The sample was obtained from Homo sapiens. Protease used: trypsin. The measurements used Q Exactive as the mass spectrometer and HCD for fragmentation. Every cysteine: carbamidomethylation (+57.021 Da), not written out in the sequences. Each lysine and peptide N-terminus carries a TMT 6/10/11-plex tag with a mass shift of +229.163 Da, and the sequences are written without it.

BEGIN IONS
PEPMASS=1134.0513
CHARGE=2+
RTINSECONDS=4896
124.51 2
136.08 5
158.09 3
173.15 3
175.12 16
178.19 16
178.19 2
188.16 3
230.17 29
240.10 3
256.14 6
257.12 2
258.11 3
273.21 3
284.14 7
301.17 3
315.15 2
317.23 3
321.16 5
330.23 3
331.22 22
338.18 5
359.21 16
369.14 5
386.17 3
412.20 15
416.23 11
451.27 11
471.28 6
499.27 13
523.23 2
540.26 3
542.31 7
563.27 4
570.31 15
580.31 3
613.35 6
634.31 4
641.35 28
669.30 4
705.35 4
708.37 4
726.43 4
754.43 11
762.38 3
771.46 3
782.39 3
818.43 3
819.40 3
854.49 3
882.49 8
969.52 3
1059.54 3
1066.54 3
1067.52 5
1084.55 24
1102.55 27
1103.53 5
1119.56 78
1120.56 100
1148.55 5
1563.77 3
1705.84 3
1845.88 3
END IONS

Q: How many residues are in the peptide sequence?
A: The peptide is 17 residues long.

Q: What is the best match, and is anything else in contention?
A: EGM(ox)AALQSDPWQQELYR
Confidence: high, 99%
Lower-ranked matches: none close

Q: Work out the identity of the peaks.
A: {"136.08": "imm Y", "158.09": "y1-NH3", "175.12": "y1", "230.17": "whole tag", "321.16": "y2-NH3", "331.22": "a1", "338.18": "y2", "359.21": "b1", "386.17": "QQE internal", "412.20": "PWQ internal", "416.23": "b2", "451.27": "y3", "499.27": "b3-CH4SO", "540.26": "PWQQ internal", "563.27": "b3", "570.31": "b4-CH4SO", "580.31": "y4", "634.31": "b4", "641.35": "b5-CH4SO", "669.30": "PWQQE internal", "705.35": "b5", "708.37": "y5", "754.43": "b6-CH4SO", "782.39": "PWQQEL internal", "818.43": "b6", "819.40": "y6-NH3", "882.49": "b7-CH4SO", "969.52": "b8-CH4SO", "1084.55": "b9-CH4SO", "1119.56": "y8", "1120.56": "y8 iso1", "1148.55": "b9"}

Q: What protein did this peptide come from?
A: Very long-chain specific acyl-CoA dehydrogenase, mitochondrial (ACADVL, P49748), residues 616 to 632.

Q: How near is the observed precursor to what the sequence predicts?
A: Against the calculated m/z of 1134.0518, the error is -0.5 ppm.